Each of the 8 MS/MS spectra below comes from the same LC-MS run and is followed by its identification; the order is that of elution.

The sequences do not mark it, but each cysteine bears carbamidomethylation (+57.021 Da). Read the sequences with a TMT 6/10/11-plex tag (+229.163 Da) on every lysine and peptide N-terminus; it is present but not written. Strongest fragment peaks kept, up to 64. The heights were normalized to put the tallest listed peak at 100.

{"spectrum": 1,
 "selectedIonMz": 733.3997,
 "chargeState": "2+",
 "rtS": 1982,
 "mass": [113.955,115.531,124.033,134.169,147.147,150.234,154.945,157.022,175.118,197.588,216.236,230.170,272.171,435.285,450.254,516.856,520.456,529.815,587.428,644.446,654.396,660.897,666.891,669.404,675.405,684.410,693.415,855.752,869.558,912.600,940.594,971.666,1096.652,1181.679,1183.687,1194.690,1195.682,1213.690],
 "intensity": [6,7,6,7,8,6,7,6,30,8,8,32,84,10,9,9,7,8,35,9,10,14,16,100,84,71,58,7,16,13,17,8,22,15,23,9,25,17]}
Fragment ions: y1 +R at 175.118, y2 +P at 272.171, b1 +K at 587.428, b2 +G at 644.446, b4 +PQ at 869.558, b4++ at 435.285, b5 +A at 940.594, b7-H3PO4 at 1096.652, a5 at 912.600, prec-H3PO4++ at 684.410, intact tag at 230.170
Best match: KGPQASS[+79.9663]PR
Posterior probability: 0.95

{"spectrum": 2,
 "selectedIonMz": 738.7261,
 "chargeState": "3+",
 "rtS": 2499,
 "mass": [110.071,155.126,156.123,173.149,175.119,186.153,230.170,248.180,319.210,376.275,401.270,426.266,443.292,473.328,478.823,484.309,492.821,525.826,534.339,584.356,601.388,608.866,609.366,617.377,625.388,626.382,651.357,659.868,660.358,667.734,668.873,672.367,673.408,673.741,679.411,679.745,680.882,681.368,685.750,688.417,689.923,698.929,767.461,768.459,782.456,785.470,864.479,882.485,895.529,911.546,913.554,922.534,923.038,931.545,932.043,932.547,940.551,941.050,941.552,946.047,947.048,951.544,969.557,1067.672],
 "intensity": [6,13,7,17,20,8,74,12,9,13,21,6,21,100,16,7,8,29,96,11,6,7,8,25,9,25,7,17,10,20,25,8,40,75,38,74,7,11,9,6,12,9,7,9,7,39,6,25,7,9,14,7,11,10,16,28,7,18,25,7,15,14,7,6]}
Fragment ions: y1 +K at 376.275, y2 +P at 473.328, y3 +Q at 601.388, y4 +S at 688.417, y5 +P at 785.470, b2 +GR at 443.292, b5++ +PSK at 492.821, y3-NH3 at 584.356, y5-H2O at 767.461, y7-H3PO4 at 951.544, b2-NH3 at 426.266, b4-H2O at 609.366, b5-NH3++ at 484.309, b6-H3PO4 at 1067.672, b6-H3PO4++ at 534.339, intact tag at 230.170
Best match: GRPSKT[+79.9663]PS[+79.9663]PSQPK
Posterior probability: 0.98

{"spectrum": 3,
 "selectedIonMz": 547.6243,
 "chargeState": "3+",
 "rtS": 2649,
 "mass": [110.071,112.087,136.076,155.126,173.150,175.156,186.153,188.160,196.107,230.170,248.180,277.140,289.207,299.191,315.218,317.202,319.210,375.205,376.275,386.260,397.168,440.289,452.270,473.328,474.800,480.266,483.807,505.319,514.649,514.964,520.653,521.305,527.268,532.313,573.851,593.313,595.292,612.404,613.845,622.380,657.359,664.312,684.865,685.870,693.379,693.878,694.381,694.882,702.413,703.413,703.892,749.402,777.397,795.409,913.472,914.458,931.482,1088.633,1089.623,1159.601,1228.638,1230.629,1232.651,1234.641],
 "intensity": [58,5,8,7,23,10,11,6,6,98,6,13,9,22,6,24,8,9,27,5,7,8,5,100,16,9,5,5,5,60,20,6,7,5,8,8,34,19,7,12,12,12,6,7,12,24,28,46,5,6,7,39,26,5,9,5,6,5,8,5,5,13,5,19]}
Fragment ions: y1 +K at 376.275, y2 +P at 473.328, y3++ +R at 315.218, y5++ +LH at 440.289, b1 +S at 317.202, b2 +Y at 480.266, b3 +D at 595.292, y3-NH3 at 612.404, y6-H3PO4++ at 474.800, y7-H3PO4++ at 532.313, y8-H3PO4++ at 613.845, b4-H3PO4 at 664.312, b5-H3PO4 at 777.397, b6-H3PO4 at 914.458, a1 at 289.207, a2 at 452.270, prec-H3PO4+++ at 514.964, H immonium at 110.071, R-NH3 immonium at 112.087, Y immonium at 136.076, intact tag at 230.170
Best match: SYDS[+79.9663]LHRPK
Posterior probability: 0.99

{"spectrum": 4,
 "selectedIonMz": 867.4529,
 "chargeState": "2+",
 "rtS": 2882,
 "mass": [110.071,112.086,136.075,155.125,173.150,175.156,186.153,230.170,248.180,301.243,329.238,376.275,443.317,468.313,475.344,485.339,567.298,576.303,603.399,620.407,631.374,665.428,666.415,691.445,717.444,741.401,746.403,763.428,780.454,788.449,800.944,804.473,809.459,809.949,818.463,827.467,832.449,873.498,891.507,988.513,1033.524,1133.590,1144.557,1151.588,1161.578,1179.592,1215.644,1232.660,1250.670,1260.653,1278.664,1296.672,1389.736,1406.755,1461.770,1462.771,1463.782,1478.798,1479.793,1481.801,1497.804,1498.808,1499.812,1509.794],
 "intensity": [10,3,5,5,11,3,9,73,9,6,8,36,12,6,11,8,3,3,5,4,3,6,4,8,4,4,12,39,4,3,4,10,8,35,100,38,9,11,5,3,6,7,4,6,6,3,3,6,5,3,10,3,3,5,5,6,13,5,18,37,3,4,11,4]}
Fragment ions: y1 +K at 376.275, y2 +V at 475.344, y3 +Q at 603.399, y4 +N at 717.444, y5 +S at 804.473, b1 +V at 329.238, b2 +R at 485.339, b4 +YD at 763.428, y6-H3PO4 at 873.498, y8-H3PO4 at 1151.588, y8-H3PO4++ at 576.303, b2-NH3 at 468.313, b3-NH3 at 631.374, b4-NH3 at 746.403, b5-H3PO4 at 832.449, b7-H3PO4 at 1033.524, b8-H3PO4 at 1161.578, b9-H3PO4 at 1260.653, a1 at 301.243, a3 at 620.407, prec-H3PO4++ at 818.463, R-NH3 immonium at 112.086, Y immonium at 136.075, intact tag at 230.170
Best match: VRYDS[+79.9663]SNQVK
Posterior probability: 0.95

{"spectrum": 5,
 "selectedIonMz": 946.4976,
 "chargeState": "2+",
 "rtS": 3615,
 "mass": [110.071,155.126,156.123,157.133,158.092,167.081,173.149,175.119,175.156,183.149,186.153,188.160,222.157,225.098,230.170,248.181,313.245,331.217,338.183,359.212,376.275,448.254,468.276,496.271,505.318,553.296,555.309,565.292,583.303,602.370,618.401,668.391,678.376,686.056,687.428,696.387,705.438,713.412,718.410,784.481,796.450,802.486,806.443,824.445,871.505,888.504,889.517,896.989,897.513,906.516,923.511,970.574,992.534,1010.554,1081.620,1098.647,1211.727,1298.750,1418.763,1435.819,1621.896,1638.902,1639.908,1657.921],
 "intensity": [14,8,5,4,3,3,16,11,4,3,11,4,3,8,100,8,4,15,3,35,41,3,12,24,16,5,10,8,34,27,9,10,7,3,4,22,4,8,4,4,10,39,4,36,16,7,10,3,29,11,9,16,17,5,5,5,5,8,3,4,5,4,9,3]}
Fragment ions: y1 +K at 376.275, y2 +E at 505.318, y3 +L at 618.401, y4 +S at 705.438, y5 +P at 802.486, b1 +E at 359.212, b2 +H at 496.271, b3 +S at 583.303, b4 +L at 696.387, b5 +Q at 824.445, b6 +V at 923.511, y4-H2O at 687.428, y5-H2O at 784.481, y6-H3PO4 at 871.505, y7-H3PO4 at 970.574, y9-H3PO4 at 1211.727, y10-H3PO4 at 1298.750, y11-H3PO4 at 1435.819, y11-H3PO4++ at 718.410, b3-H2O at 565.292, b4-H2O at 678.376, b5-H2O at 806.443, b7-H3PO4 at 992.534, a1 at 331.217, a2 at 468.276, a3 at 555.309, a4 at 668.391, a5 at 796.450, prec-H3PO4++ at 897.513, internal HS at 225.098, internal HSL at 338.183, H immonium at 110.071, intact tag at 230.170
Best match: EHSLQVS[+79.9663]PSLEK
Posterior probability: 0.99

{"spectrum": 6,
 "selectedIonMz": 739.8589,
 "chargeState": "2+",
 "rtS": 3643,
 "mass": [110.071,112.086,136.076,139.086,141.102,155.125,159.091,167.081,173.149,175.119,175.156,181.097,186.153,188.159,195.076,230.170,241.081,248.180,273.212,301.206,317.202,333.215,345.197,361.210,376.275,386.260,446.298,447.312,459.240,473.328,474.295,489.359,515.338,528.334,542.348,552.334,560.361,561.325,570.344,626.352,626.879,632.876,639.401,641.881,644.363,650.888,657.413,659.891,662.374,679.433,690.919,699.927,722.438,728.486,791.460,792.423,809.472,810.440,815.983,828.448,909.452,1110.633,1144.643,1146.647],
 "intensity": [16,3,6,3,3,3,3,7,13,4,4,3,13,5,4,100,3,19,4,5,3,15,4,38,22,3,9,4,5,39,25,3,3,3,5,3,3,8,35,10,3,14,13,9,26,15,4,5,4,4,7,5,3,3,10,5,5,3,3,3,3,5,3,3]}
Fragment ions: y1 +K at 376.275, y2 +P at 473.328, b1 +M at 361.210, b2 +I at 474.295, b3 +S at 561.325, y3-H3PO4 at 542.348, y4-H3PO4 at 639.401, b4-H3PO4 at 644.363, a1 at 333.215, a2 at 446.298, intact tag at 230.170
Best match: MIST[+79.9663]PS[+79.9663]PK
Posterior probability: 0.98

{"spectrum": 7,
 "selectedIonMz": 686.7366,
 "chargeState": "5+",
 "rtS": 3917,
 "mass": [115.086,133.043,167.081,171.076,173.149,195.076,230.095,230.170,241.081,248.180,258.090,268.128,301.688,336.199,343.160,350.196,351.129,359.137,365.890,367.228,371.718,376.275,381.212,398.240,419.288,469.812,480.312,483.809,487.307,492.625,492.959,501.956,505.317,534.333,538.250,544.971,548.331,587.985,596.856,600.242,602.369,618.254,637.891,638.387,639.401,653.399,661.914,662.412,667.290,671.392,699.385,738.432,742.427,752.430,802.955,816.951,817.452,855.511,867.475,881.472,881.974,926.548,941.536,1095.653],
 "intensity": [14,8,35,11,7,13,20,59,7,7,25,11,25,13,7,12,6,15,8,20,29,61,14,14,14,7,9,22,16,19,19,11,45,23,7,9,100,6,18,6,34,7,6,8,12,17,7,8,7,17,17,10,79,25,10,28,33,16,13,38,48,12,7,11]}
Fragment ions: y1 +K at 376.275, y2 +E at 505.317, y3 +P at 602.369, y3++ at 301.688, b1 +H at 367.228, b2 +I at 480.312, b3++ +K at 419.288, b4++ +E at 483.809, b5 +E at 1095.653, b5++ at 548.331, b5+++ at 365.890, b6++ +P at 596.856, b6+++ at 398.240, b7++ +L at 653.399, y2-H2O at 487.307, y4-H3PO4 at 671.392, y4-H3PO4++ at 336.199, y5-H3PO4 at 742.427, y5-H3PO4++ at 371.718, y6-H3PO4 at 855.511, y7-H3PO4 at 926.548, b9-H3PO4++ at 752.430, b10-H3PO4++ at 816.951, b11-H3PO4++ at 881.472, internal PC-CO at 230.095, internal PC at 258.090, internal PCT at 359.137, internal PCTSTA at 618.254, C(cam) immonium at 133.043, intact tag at 230.170, b10-H3PO4++ isotope at 817.452, b11-H3PO4++ isotope at 881.974
Best match: HIKEEPLS[+79.9663]EEEPCTSTAIAS[+79.9663]PEK
Posterior probability: 0.99

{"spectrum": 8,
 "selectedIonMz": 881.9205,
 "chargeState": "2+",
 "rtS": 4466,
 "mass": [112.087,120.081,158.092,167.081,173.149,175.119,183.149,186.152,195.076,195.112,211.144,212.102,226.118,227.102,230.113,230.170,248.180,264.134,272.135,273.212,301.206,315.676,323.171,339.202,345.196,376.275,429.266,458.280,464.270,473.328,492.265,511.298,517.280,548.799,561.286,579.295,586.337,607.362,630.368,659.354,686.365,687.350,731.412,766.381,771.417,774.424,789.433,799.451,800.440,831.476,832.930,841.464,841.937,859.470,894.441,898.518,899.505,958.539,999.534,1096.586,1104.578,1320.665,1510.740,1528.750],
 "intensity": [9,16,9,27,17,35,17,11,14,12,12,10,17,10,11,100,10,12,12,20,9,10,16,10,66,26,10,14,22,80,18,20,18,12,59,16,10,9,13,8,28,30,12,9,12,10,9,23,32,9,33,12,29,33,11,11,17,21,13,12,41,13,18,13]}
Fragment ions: y1 +R at 175.119, y6 at 766.381, y7 +Q at 894.441, y9 +PL at 1104.578, b1 +D at 345.196, b2 +F at 492.265, y1-NH3 at 158.092, y2-NH3 at 272.135, y11-H3PO4 at 1320.665, b3-H3PO4 at 561.286, b5-H3PO4 at 771.417, a2 at 464.270, prec-H3PO4++ at 832.930, internal PLQ at 339.202, R-NH3 immonium at 112.087, F immonium at 120.081, intact tag at 230.170
Best match: DFS[+79.9663]PLQTQTFNR
Posterior probability: 0.99

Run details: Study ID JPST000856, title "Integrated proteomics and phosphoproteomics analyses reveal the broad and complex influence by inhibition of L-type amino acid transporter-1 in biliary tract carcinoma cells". In terms of species, the sample is from Homo sapiens. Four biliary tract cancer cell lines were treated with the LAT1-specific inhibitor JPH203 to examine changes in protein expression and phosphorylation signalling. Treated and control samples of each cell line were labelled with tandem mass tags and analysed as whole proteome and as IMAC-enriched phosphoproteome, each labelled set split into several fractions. Sample details: strain: HuCCT1; material: biliary tract cancer cells; extract: IMAC phosphopeptide enrichment. Protein digestion was performed with trypsin. Instrument of acquisition: Q Exactive.